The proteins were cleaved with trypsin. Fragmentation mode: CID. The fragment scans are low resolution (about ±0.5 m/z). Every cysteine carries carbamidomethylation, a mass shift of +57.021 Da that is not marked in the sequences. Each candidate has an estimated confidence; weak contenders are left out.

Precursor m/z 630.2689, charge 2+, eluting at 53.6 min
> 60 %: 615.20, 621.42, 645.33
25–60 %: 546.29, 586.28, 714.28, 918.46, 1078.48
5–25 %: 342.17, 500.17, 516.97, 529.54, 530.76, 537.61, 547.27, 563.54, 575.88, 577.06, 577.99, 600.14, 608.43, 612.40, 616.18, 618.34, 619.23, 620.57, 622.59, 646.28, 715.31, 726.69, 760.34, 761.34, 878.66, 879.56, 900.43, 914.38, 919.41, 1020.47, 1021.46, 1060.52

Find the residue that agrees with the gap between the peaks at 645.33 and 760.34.
Gap 115.01: aspartate (D), residue mass 115.03.

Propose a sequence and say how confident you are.
VVM[+15.9949]AEVDGTCY
Match probability: 0.99
Other possibilities: none

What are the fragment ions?
342.17: y2
500.17: y4
546.29: b5
547.27: b5 isotope
615.20: y5
616.18: y5 isotope
621.42: parent-H2O++
645.33: b6
646.28: b6 isotope
714.28: y6
715.31: y6 isotope
760.34: b7
761.34: b7 isotope
900.43: b9-H2O
914.38: y8
918.46: b9
919.41: b9 isotope
1060.52: b10-H2O
1078.48: b10